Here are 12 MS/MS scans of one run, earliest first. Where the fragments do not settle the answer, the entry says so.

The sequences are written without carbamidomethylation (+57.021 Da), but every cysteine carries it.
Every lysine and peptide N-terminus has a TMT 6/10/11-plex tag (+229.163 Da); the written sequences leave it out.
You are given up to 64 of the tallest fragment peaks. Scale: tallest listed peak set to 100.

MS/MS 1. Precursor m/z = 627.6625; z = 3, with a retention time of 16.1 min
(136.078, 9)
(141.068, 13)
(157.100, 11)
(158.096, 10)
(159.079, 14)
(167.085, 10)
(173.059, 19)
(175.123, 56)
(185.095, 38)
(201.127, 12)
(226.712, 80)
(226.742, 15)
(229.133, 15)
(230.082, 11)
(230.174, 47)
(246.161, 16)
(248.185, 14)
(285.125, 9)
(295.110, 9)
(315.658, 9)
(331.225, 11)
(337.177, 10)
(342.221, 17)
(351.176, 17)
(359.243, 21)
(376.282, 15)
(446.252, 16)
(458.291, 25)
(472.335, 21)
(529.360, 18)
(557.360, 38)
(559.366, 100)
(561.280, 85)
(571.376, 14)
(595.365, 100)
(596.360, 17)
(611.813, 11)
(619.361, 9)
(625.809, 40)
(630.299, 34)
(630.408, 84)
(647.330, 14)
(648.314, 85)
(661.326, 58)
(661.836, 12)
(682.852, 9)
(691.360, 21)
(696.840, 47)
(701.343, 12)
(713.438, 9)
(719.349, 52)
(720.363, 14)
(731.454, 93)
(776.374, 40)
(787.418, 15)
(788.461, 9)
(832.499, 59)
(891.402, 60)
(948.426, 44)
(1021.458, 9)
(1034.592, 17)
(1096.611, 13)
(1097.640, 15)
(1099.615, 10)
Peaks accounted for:
ion	m/z
y1 +R	175.123
y2 +A	246.161
y3 +L	359.243
y4 +I	472.335
y5 +S	559.366
y6 +A	630.408
y7 +T	731.454
y8 +T	832.499
b1 +T	331.225
b2 +N(deam)	446.252
b3 +D	561.280
b4 +S	648.314
b5 +A	719.349
b6 +G	776.374
b7 +D	891.402
b8 +G	948.426
y1-NH3	158.096
y2-NH3	229.133
y3-NH3	342.221
y7-H2O	713.438
b4-H2O	630.299
b5-H2O	701.343
a5	691.360
internal SA-H2O	141.068
internal SA	159.079
internal GD	173.059
internal SI	201.127
internal GDG	230.082
whole tag	230.174
b5 13C	720.363
Rank 1: TN(deam)DSAGDGTTTASILAR
Confidence: very strong, 99%
PTMs: deamidation on N2; Error: +17.6 ppm; Intensity explained: 59%

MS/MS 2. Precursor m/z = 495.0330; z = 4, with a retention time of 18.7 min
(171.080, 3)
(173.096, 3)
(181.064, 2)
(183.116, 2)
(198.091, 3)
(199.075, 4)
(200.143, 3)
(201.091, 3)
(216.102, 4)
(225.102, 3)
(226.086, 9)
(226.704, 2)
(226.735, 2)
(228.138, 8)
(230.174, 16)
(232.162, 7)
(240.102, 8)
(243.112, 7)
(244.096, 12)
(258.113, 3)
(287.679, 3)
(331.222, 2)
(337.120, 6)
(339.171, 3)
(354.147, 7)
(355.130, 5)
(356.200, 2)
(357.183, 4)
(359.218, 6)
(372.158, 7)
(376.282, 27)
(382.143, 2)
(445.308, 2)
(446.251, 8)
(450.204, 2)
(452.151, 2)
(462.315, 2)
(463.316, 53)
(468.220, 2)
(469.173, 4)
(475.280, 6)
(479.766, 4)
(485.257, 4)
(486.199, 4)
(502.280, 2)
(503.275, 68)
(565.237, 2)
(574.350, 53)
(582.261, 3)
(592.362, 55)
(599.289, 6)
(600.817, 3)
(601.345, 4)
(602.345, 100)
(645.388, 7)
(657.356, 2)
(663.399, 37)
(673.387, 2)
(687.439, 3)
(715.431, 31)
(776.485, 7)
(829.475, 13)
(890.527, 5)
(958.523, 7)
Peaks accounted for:
ion	m/z
y1 +K	376.282
y2 +S	463.316
y2++	232.162
y3 +E	592.362
y4 +A	663.399
y5 +L	776.485
y6 +N	890.527
b1 +E	359.218
b2 +S	446.251
b3 +G	503.275
b4 +V	602.345
b5 +I	715.431
b6 +N	829.475
b7 +E	958.523
y2-H2O	445.308
y3-H2O	574.350
y3-H2O++	287.679
y4-H2O	645.388
a1	331.222
a3	475.280
a5	687.439
internal AE-CO	173.096
internal IN-CO	200.143
internal AE	201.091
internal NE-CO	216.102
internal NE-H2O	226.086
internal IN	228.138
internal EQ-H2O	240.102
internal QN	243.112
internal NE	244.096
internal EQ	258.113
internal INE-H2O	339.171
internal NEQ-H2O	354.147
internal QNL	356.200
internal INE	357.183
internal NEQ	372.158
internal NEQN	486.199
whole tag	230.174
Rank 1: ESGVINEQNLAESK selected as M+1
Confidence: weak, 50%
Alternatives: ESGVINEQNIAESK selected as M+1 - weak, 50%
The sequence fits with Ile and with Leu.

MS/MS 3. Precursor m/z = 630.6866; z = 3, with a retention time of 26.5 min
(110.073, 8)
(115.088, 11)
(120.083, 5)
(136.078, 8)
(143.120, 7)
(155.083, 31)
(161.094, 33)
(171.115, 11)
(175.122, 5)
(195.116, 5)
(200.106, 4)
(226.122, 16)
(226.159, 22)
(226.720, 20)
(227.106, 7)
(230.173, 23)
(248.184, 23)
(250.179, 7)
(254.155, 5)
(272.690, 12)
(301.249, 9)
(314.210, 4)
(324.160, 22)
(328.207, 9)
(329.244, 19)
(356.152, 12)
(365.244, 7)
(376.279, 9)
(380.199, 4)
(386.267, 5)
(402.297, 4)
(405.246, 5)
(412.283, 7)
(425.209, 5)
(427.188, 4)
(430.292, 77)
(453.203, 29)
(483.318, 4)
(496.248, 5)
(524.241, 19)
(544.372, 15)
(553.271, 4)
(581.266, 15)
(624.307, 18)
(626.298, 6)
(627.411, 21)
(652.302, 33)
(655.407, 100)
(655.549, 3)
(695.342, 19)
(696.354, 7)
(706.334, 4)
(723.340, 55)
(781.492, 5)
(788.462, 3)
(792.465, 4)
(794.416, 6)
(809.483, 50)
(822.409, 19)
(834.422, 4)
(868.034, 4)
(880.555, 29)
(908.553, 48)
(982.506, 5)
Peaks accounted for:
ion	m/z
y2 +AA	161.094
y11	982.506
b1 +V	329.244
b2 +T	430.292
b4 +PQ	655.407
b6 +PG	809.483
b7 +V	908.553
b2-H2O	412.283
a1	301.249
a2	402.297
a4	627.411
a6	781.492
a7	880.555
internal AGA	200.106
internal PGV	254.155
internal PPE	324.160
internal PEE	356.152
internal PQPG	380.199
internal PEEA	427.188
internal PPEE	453.203
internal PPEEA	524.241
internal PPEEAG	581.266
whole tag	230.173
Rank 1: VTPQPGVPPEEAGAAVAA
Confidence: strong, 90%
PTMs: only the fixed ones; Error: +14.9 ppm; Intensity explained: 55%; Specificity: one end was not made by the enzyme

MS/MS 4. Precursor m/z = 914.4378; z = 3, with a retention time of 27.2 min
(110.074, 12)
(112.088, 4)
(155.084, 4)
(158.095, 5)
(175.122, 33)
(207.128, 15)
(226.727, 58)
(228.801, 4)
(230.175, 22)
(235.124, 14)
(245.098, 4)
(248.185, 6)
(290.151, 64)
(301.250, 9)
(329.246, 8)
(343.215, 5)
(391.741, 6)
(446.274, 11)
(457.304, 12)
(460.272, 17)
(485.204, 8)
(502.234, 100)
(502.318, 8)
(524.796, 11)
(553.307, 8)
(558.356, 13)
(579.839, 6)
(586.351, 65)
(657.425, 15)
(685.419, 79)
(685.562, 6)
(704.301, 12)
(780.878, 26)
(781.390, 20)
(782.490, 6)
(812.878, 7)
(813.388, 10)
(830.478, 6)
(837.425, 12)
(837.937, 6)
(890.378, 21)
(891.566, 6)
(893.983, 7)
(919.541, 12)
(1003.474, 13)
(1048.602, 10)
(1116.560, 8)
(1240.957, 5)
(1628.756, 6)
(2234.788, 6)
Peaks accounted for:
ion	m/z
y1 +R	175.122
y2 +D	290.151
y4 +PD	502.234
y6 +SD	704.301
y7 +W	890.378
y8 +L	1003.474
y9 +L	1116.560
b1 +V	329.246
b2 +Q	457.304
b3 +E	586.351
b4 +V	685.419
b5 +P	782.490
b6 +H	919.541
b6++	460.272
b7 +E	1048.602
b7++	524.796
b8++ +G	553.307
b12++	812.878
y1-NH3	158.095
y4-NH3	485.204
a1	301.250
a3	558.356
a4	657.425
internal GP	155.084
internal PH-CO	207.128
internal PH	235.124
internal PM(ox)	245.098
immonium H	110.074
immonium R-NH3	112.088
whole tag	230.175
b12++ 13C	813.388
Rank 1: VQEVPHEGPM(ox)CDLLWSDPDDR selected as M+1
Confidence: very strong, 99%
PTMs: oxidation on M10; Intensity explained: 75%

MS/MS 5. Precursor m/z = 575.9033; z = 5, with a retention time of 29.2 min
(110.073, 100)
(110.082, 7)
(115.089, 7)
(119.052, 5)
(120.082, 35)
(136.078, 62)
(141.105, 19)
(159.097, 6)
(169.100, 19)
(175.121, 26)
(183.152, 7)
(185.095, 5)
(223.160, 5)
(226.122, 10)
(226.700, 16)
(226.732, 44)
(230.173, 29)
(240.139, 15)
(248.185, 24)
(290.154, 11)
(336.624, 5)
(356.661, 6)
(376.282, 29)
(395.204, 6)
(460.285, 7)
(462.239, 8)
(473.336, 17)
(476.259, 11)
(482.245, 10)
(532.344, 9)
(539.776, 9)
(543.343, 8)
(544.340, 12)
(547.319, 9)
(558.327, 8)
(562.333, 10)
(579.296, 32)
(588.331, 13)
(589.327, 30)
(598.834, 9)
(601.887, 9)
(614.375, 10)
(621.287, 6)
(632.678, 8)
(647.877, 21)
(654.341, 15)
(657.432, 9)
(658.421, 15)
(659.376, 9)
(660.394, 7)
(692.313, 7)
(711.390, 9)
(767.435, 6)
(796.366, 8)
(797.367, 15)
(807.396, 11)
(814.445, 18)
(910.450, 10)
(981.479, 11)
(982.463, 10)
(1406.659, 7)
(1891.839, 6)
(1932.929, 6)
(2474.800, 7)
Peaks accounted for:
ion	m/z
y1 +R	175.121
y3 +GY	395.204
y4 +S	482.245
y5 +P	579.296
y5++	290.154
b2 +MV	460.285
b3 +E	589.327
b5 +PQ	814.445
b6++ +H	476.259
b9++ +LDQ	654.341
b11++ +LL	767.435
b14+++ +HPQ	632.678
internal PS	185.095
internal PQ	226.122
immonium H	110.073
immonium F	120.082
immonium Y	136.078
whole tag	230.173
Rank 1: MVEPQHLDQLLHPQFHDPSGYR selected as M+2
Confidence: very strong, 98%
PTMs: only the fixed ones; Intensity explained: 45%

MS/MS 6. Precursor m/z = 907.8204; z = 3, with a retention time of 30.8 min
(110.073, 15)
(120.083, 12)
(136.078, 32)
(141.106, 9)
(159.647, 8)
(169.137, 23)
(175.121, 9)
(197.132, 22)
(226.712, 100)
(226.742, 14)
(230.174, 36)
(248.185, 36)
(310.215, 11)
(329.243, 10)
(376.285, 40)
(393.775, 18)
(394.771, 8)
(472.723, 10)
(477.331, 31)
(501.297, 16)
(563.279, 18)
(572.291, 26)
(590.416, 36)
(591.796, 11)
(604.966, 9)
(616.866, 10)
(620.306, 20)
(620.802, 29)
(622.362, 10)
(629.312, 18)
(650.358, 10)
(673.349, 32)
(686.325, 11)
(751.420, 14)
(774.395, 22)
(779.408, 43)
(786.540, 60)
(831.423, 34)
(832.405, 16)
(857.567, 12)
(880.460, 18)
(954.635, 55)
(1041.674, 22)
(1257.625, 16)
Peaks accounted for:
ion	m/z
y1 +K	376.285
y2 +T	477.331
y3 +L	590.416
y5 +PV	786.540
y5++	393.775
y6 +A	857.567
y7 +P	954.635
y8 +S	1041.674
b1 +V	329.243
b3 +GD	501.297
b5 +GD	673.349
b6 +T	774.395
b7 +G	831.423
b12	1257.625
internal PV-CO	169.137
internal PV	197.132
internal PVL	310.215
immonium Y	136.078
whole tag	230.174
Rank 1: VGDGDTGPNTGGMGAYSPAPVLTK selected as M+1
Confidence: very strong, 99%
PTMs: only the fixed ones; Intensity explained: 52%

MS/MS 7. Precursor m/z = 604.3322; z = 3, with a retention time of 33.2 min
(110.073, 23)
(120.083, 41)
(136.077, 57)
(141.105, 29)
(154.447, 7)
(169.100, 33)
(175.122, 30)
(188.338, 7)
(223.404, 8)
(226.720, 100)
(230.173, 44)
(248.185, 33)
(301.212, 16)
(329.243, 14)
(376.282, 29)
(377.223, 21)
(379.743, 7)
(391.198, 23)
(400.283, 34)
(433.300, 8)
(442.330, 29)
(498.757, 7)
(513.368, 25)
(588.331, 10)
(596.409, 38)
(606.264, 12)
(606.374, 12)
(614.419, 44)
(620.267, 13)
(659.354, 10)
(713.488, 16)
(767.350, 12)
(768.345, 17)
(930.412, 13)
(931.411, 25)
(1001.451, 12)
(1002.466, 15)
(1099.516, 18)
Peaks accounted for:
ion	m/z
y1 +R	175.122
y3 +SQ(deam)	391.198
y6 +FND	767.350
y7 +Y	930.412
y8 +A	1001.451
b1 +A	301.212
b2 +V	400.283
b3 +I	513.368
b4 +T	614.419
b5 +V	713.488
b4-H2O	596.409
internal PA-CO	141.105
internal PA	169.100
immonium F	120.083
immonium Y	136.077
whole tag	230.173
Rank 1: AVITVPAYFNDSQ(deam)R
Confidence: strong, 90%
Alternatives: AVITVPAYFN(deam)DSQR - very weak, 5%
The peaks do not settle the modification site.
PTMs: deamidation on Q13; Error: +15.6 ppm; Intensity explained: 52%

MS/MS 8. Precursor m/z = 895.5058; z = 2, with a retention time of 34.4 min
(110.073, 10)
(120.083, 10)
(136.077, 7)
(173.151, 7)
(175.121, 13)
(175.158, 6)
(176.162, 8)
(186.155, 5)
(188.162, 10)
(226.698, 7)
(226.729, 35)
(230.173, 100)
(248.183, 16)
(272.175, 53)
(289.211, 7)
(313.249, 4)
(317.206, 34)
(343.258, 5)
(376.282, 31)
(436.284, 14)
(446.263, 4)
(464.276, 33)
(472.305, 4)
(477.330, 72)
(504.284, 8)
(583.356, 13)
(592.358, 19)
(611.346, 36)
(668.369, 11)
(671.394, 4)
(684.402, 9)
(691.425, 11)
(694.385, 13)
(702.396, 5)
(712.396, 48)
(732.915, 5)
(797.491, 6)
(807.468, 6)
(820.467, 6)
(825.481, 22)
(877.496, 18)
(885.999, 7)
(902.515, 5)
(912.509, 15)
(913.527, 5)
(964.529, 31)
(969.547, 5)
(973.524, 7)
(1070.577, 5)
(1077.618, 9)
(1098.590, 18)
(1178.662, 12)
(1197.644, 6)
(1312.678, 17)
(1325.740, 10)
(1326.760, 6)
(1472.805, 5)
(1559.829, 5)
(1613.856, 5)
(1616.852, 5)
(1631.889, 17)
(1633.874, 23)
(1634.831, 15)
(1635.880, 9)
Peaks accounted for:
ion	m/z
y1 +K	376.282
y2 +T	477.330
y3 +D	592.358
y4 +V	691.425
y5 +E	820.467
y6 +G	877.496
y7 +S	964.529
y8 +I	1077.618
y9 +T	1178.662
y10 +F	1325.740
y11 +F	1472.805
b1 +S	317.206
b2 +F	464.276
b3 +F	611.346
b4 +T	712.396
b5 +I	825.481
b6 +S	912.509
b7 +G	969.547
b8 +E	1098.590
b9 +V	1197.644
b10 +D	1312.678
b2-H2O	446.263
b4-H2O	694.385
b5-H2O	807.468
a1	289.211
a2	436.284
a3	583.356
a4	684.402
a5	797.491
a8	1070.577
parent-H2O++	885.999
immonium F	120.083
whole tag	230.173
b6 13C	913.527
y10 13C	1326.760
Rank 1: SFFTISGEVDTK selected as M+1
Confidence: very strong, 99%
PTMs: only the fixed ones; Intensity explained: 68%

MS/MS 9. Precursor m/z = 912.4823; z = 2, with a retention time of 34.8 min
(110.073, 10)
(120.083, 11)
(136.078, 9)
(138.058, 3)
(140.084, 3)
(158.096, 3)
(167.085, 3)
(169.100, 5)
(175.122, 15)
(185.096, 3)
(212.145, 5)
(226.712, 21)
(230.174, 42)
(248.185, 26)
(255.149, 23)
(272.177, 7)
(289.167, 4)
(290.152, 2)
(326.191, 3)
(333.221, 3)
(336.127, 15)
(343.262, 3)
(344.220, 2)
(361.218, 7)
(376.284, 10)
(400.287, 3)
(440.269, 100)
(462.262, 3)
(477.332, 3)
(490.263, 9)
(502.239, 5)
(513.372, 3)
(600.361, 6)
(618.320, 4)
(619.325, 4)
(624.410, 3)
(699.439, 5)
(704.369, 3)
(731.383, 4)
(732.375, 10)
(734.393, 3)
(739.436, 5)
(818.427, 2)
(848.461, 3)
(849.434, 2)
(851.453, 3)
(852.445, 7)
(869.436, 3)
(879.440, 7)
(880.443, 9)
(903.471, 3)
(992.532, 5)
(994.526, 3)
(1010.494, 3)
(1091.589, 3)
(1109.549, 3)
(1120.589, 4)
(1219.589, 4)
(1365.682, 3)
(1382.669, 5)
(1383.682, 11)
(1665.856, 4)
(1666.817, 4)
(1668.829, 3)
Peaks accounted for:
ion	m/z
y1 +R	175.122
y2 +P	272.177
y4 +PA	440.269
y12++	731.383
b1 +M	361.218
b2 +E	490.263
b3 +Q	618.320
b4 +N	732.375
b5 +F	879.440
b6 +L	992.532
b7 +Q	1120.589
y1-NH3	158.096
y2-NH3	255.149
y3-NH3	326.191
a1	333.221
a2	462.262
a4	704.369
a5	851.453
internal PA	169.100
immonium F	120.083
whole tag	230.174
b3 13C	619.325
a5 13C	852.445
b5 13C	880.443
Rank 1: MEQNFLQFDPAPR selected as M+2
Confidence: very strong, 99%
PTMs: only the fixed ones; Intensity explained: 58%

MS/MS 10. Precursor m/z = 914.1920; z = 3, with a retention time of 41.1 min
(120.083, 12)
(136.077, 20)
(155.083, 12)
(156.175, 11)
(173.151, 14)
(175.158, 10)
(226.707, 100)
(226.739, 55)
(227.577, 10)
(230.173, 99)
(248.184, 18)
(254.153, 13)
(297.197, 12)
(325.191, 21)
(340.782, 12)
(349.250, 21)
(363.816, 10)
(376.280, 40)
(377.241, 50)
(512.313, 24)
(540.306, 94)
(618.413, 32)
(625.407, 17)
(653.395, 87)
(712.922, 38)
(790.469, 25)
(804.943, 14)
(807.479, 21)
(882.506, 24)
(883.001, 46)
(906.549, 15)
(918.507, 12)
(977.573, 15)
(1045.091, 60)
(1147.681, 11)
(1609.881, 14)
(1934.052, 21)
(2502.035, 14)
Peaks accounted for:
ion	m/z
y1 +K	376.280
y3 +EL	618.413
y5 +GD	790.469
y6 +K	1147.681
y11++	882.506
y13 +VA	1934.052
b1 +F	377.241
b2 +Y	540.306
b3 +L	653.395
b5 +PG	807.479
b6 +V	906.549
b7 +A	977.573
a1	349.250
a2	512.313
a3	625.407
internal PG	155.083
internal PGV	254.153
internal PGVA	325.191
immonium F	120.083
immonium Y	136.077
whole tag	230.173
y11++ 13C	883.001
Rank 1: FYLPGVAPQDFEKGDELK
Confidence: very strong, 99%
PTMs: only the fixed ones; Error: +16.4 ppm; Intensity explained: 64%; Specificity: one end was not made by the enzyme

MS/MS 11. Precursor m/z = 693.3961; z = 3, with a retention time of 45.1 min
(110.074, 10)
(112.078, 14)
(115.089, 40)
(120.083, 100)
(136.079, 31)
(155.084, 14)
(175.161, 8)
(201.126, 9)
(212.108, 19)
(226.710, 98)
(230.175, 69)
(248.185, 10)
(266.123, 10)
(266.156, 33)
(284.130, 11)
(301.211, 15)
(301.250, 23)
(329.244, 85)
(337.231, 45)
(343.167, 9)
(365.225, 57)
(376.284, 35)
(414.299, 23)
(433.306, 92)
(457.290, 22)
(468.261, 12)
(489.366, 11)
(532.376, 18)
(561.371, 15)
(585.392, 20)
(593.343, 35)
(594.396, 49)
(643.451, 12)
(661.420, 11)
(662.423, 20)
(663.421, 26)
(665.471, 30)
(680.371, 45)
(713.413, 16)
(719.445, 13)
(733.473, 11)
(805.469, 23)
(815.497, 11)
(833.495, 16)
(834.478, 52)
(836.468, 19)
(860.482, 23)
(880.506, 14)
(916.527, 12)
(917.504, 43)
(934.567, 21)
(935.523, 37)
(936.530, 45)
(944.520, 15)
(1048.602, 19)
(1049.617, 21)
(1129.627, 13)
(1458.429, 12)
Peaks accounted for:
ion	m/z
y1 +K	376.284
y2 +G	433.306
y3 +C	593.343
y4 +S	680.371
y6 +SL	880.506
b1 +A	301.211
b2 +I	414.299
b3 +F	561.371
b4 +T	662.423
b5 +G	719.445
b6 +D	834.478
b7 +T	935.523
b8 +L	1048.602
b7-H2O	917.504
immonium F	120.083
whole tag	230.175
b4 13C	663.421
b7 13C	936.530
b8 13C	1049.617
Rank 1: AIFTGDTLFSLSCGK selected as M+3
Confidence: very strong, 99%
PTMs: only the fixed ones; Intensity explained: 44%

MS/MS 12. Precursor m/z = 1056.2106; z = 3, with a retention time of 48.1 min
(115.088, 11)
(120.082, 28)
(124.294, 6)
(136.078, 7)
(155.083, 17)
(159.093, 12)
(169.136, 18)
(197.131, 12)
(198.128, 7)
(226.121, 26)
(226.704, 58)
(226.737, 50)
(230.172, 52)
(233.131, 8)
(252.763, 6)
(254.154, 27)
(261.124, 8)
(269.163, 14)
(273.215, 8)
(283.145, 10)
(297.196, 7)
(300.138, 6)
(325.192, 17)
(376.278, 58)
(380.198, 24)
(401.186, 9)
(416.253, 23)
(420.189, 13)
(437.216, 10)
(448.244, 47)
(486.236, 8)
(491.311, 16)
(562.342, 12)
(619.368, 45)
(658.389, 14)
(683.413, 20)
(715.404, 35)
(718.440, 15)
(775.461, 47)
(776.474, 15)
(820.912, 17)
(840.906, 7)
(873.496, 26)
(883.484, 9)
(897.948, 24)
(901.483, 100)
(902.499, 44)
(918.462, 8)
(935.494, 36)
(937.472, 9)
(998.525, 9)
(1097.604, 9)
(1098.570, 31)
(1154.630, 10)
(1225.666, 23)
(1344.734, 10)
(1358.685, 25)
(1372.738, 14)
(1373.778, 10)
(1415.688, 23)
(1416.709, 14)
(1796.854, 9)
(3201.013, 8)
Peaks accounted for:
ion	m/z
y1 +K	376.278
y2 +D	491.311
y3 +A	562.342
y4 +G	619.368
y5 +V	718.440
y6 +G	775.461
y7 +C	935.494
y8 +Y	1098.570
y10 +PY	1358.685
y11 +G	1415.688
y13++ +PQ	820.912
y15++ +PG	897.948
b1 +W(diox)	448.244
b3 +PL	658.389
b4 +G	715.404
b5 +W	901.483
b6 +P	998.525
b7 +V	1097.604
b8 +G	1154.630
b9 +A	1225.666
b10 +F	1372.738
y7-NH3	918.462
y14-NH3++	840.906
b5-H2O	883.484
a5	873.496
a10	1344.734
internal PG	155.083
internal PV-CO	169.136
internal PV	197.131
internal PQ-CO	198.128
internal PQ	226.121
internal PY-CO	233.131
internal PVG	254.154
internal PY	261.124
internal GPQ	283.145
internal PVGA	325.192
internal PGPQ	380.198
internal PGPQG	437.216
immonium F	120.082
immonium Y	136.078
immonium W	159.093
whole tag	230.172
y6 13C	776.474
b5 13C	902.499
y11 13C	1416.709
Rank 1: W(diox)PLGWPVGAFPGPQGPYYCGVGADK
Confidence: strong, 85%
PTMs: dioxidation on W1; Error: +9.8 ppm; Intensity explained: 79%

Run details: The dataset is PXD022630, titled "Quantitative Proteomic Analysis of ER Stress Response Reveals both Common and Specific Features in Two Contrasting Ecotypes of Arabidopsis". Derived from Arabidopsis thaliana. Enzyme used for proteolysis: trypsin. The mass spectrometer used was Q Exactive, with HCD as the fragmentation method.